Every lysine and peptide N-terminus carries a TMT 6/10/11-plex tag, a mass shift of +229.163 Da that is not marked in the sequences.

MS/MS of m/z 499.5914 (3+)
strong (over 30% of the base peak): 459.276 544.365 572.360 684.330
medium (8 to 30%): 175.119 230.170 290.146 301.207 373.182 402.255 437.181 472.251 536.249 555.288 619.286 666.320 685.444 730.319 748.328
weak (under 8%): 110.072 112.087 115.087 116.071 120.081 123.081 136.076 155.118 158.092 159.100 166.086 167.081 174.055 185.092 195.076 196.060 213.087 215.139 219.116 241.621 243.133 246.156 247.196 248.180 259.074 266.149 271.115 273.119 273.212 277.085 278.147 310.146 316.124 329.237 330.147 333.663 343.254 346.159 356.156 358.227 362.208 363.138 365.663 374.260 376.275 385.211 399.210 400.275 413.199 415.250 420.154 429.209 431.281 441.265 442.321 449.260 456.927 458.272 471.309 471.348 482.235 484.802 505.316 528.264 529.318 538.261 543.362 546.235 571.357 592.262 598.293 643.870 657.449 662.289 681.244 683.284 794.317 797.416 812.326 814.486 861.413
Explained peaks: imm R-NH3 at 112.087 | y1-NH3 at 158.092 | y1 at 175.119 | IE-CO internal at 215.139 | tag ion at 230.170 | IE internal at 243.133 | EM(+15.99)-H2O internal at 259.074 | y2-NH3 at 273.119 | a1 at 273.212 | EM(+15.99) internal at 277.085 | y2 at 290.146 | b1 at 301.207 | y3-CH4SO at 373.182 | a2 at 374.260 | b2 at 402.255 | y3-NH3 at 420.154 | a3 at 431.281 | y3 at 437.181 | b3-H2O at 441.265 | b3 at 459.276 | y4-CH4SO at 472.251 | y4 at 536.249 | a4 at 544.365 | b4 at 572.360 | y5-CH4SO at 619.286 | a5 at 657.449 | y5 at 683.284 | b5 at 685.444 | y6-CH4SO at 748.328 | y6-H2O at 794.317 | y6 at 812.326 | b6 at 814.486 | y7-CH4SO at 861.413
Matches:
#1 ATGIIEM(+15.99)VM(+15.99)DR | very high
Molecular formula: C59[13C]4H110N15[15N]O21S2
Source protein: Myomesin 2 (MYOM2, F7AS17)
Observed mass: 1495.752 Da
Order not shown by the fragments: none

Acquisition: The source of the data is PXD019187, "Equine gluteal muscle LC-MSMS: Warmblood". The sample under study is from Equus caballus. Sample conditions: strain: Warmblood; material: gluteus medius muscle; mixed groups: myofibrillar myopathy and control horses in one TMT10 set; extract: RIPA buffer protein extract, tryptic peptides. Cleaved with trypsin. Analysis was carried out on Q Exactive HF.